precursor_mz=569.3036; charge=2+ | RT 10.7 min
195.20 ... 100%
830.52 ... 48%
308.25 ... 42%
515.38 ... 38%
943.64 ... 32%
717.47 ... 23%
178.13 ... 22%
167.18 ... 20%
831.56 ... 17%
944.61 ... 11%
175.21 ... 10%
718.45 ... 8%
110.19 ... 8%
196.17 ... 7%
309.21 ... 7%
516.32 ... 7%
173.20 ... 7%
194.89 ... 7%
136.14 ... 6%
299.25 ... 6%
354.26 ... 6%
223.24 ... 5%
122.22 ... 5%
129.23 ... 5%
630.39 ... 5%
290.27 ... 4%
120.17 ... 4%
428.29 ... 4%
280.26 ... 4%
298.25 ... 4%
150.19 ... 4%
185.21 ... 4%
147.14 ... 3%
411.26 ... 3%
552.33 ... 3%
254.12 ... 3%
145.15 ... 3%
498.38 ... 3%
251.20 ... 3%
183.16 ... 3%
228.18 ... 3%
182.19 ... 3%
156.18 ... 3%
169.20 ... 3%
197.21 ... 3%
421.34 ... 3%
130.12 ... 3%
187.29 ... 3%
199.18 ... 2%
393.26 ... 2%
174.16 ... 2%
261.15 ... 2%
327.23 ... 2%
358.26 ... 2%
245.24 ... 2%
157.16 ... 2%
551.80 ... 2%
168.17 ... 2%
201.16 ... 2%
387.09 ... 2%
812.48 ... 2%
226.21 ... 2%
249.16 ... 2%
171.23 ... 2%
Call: GHIISDSGPVR 99%
Calculated mass: 1136.5938 Da; Share of listed intensity explained: 75%; Species: Apis mellifera; Order taken from the database: G1-H2, G8-V10
Ions assigned: [(110.19, "immonium H"), (167.18, "a2"), (175.21, "y1"), (178.13, "b2-NH3"), (195.20, "b2"), (280.26, "a3"), (290.27, "b3-H2O"), (308.25, "b3"), (354.26, "y3-NH3"), (393.26, "a4"), (421.34, "b4"), (428.29, "y4"), (498.38, "y5-NH3"), (515.38, "y5"), (516.32, "y5 isotope"), (630.39, "y6"), (717.47, "y7"), (718.45, "y7 isotope"), (812.48, "y8-H2O"), (830.52, "y8"), (831.56, "y8 isotope"), (943.64, "y9"), (944.61, "y9 isotope")]

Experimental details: The sample was obtained from Apis mellifera. Experimental condition: material: hemocytes; extract: cell-surface tryptic shaving peptides. Cleavage enzyme: trypsin. Acquired on Orbitrap Exploris 240 with HCD. Low-resolution MS/MS; allow 0.5 m/z on fragment masses.